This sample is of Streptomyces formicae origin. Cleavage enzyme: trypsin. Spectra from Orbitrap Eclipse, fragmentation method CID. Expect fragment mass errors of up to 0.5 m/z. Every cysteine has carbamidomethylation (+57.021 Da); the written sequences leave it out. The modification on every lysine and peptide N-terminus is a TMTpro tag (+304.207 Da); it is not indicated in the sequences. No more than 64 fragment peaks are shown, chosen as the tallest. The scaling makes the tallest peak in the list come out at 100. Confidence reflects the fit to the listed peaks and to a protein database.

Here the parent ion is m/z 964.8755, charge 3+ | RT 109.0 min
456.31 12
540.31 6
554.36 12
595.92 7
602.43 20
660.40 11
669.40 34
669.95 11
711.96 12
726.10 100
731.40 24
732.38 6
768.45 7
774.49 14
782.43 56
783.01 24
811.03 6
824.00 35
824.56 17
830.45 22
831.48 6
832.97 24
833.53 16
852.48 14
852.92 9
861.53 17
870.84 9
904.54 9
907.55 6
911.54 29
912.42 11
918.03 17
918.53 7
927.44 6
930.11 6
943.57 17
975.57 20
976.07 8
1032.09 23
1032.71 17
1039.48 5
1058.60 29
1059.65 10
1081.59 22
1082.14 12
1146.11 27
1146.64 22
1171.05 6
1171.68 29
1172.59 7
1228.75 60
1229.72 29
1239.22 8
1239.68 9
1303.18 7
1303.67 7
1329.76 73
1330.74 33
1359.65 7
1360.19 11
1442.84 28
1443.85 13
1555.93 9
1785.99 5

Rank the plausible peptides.
LQVEHPVTELITGLDLVEWQLR (prob. 0.99)

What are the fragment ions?
y4 at 602.43, y5 +E at 731.40, y6 +V at 830.45, y7 +L at 943.57, y8 +D at 1058.60, y9 +L at 1171.68, y10 +G at 1228.75, y11 +T at 1329.76, y12 +I at 1442.84, y13 +L at 1555.93, y15 +TE at 1785.99, b4 at 774.49, b5 +H at 911.54, b5(2+) at 456.31, b7(2+) +PV at 554.36, b9(2+) +TE at 669.40, b10(2+) +L at 726.10, b11(2+) +I at 782.43, b12(2+) +T at 832.97, b13(2+) +G at 861.53, b14(2+) +L at 918.03, b15(2+) +D at 975.57, b16(2+) +L at 1032.09, b17(2+) +V at 1081.59, b18(2+) +E at 1146.11, b19(2+) +W at 1239.68, b20(2+) +Q at 1303.67, b21(2+) +L at 1360.19, b12-18(2+) at 824.00, b13-18(2+) at 852.48, y5+i at 732.38, y6+i at 831.48, b5+i at 912.42, y8+i at 1059.65, y9+i at 1172.59, y10+i at 1229.72, y11+i at 1330.74, y12+i at 1443.85

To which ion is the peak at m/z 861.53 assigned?
The peak at m/z 861.53 belongs to b13(2+), i.e. the first 13 residues (LQVEHPVTELITG), charge 2+.

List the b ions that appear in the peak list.
b4, b5, b7, b9, b10, b11, b12, b13, b14, b15, b16, b17, b18, b19, b20 and b21.

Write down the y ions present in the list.
y4, y5, y6, y7, y8, y9, y10, y11, y12, y13 and y15.